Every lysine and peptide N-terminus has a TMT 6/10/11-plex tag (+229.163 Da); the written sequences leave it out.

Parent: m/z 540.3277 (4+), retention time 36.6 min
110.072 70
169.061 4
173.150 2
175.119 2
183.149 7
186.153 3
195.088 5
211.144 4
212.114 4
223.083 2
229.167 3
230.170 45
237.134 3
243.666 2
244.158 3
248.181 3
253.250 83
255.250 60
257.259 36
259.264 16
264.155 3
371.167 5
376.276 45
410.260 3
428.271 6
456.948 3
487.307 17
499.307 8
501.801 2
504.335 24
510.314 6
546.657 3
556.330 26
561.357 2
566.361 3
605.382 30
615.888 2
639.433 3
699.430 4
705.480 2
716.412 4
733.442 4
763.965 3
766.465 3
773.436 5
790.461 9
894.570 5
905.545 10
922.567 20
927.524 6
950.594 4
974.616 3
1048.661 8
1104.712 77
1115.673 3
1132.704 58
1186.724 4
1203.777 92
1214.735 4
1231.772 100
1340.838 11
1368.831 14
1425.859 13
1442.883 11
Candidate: PTAGPLRPIVHGQTQK 99%
PTMs: only the fixed ones | Precursor mass error: +1.3 ppm | Bonds covered: 13 of 15 | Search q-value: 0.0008 | Source protein: 60S ribosomal protein L13 (KIW84_024131, A0A9D4YIL1) | Taxon: Pisum sativum
Ion assignments: 110.072 imm(H), 183.149 internal PL-CO, 195.088 internal HG, 211.144 internal PL, 230.170 cleaved tag, 237.134 internal VH, 244.158 y2-NH3²⁺, 376.276 y1, 410.260 b2-H2O, 428.271 b2, 456.948 b11³⁺, 487.307 y2-NH3, 499.307 b3, 501.801 b8-NH3²⁺, 504.335 y2, 510.314 b8²⁺, 556.330 b4, 605.382 y3, 716.412 y4-NH3, 733.442 y4, 766.465 b6, 773.436 y5-NH3, 790.461 y5, 894.570 a7, 905.545 b7-NH3, 922.567 b7, 927.524 y6, 1104.712 a9, 1115.673 b9-NH3, 1132.704 b9, 1203.777 a10, 1214.735 b10-NH3, 1231.772 b10, 1340.838 a11, 1368.831 b11, 1425.859 b12

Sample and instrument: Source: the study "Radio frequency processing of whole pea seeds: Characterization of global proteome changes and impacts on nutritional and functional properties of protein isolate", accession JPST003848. The sample was obtained from Lathyrus oleraceus subsp. oleraceus. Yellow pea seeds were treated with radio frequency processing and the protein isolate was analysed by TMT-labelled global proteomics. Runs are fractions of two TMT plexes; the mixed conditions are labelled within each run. Conditions of this sample: material: seed protein isolate. Digested with trypsin. Note that the instrument was Q Exactive.